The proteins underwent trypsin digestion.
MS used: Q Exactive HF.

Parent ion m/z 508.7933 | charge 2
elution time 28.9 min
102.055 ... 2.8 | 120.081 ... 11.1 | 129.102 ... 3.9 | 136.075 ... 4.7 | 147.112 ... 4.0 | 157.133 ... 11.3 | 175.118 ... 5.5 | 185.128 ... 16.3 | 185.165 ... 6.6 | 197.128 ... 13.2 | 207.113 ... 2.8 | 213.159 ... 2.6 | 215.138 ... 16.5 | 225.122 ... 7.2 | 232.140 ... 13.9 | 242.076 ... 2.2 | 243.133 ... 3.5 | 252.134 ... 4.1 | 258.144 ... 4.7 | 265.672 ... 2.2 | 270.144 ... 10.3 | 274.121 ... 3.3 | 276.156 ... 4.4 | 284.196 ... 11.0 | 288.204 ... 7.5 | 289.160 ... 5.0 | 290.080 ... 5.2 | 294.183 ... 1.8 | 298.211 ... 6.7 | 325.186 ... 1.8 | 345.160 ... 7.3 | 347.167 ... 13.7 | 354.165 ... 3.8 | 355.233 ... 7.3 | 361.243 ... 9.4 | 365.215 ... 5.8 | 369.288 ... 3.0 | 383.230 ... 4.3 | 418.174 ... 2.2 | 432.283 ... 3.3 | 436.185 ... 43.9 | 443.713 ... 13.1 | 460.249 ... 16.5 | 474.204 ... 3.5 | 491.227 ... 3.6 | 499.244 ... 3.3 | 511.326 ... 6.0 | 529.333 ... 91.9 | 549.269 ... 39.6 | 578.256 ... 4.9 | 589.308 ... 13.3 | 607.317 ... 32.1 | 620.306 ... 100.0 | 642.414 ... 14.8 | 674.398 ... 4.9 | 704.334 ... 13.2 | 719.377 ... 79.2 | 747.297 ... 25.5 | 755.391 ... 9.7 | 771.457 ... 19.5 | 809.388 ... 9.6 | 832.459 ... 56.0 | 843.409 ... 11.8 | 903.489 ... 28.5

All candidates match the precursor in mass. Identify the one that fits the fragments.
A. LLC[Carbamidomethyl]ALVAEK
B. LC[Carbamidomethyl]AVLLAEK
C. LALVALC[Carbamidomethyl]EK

C, i.e. LALVALC[Carbamidomethyl]EK. Matching the b and y ions to the spectrum gives 3 for A, 5 for B and 10 for C.

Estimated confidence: secure, 99%
Annotation: imm(E) = 102.055 | y1-H2O = 129.102 | y1 = 147.112 | a2 = 157.133 | b2 = 185.128 | int LV-CO = 185.165 | int LV = 213.159 | y2-H2O = 258.144 | int LC[Carbamidomethyl] = 274.121 | y2 = 276.156 | int ALV = 284.196 | int C[Carbamidomethyl]E = 290.080 | b3 = 298.211 | int ALC[Carbamidomethyl] = 345.160 | int ALVA = 355.233 | y3-H2O = 418.174 | y3 = 436.185 | int ALC[Carbamidomethyl]E = 474.204 | y4 = 549.269 | y5 = 620.306 | y6 = 719.377 | y7 = 832.459 | y8 = 903.489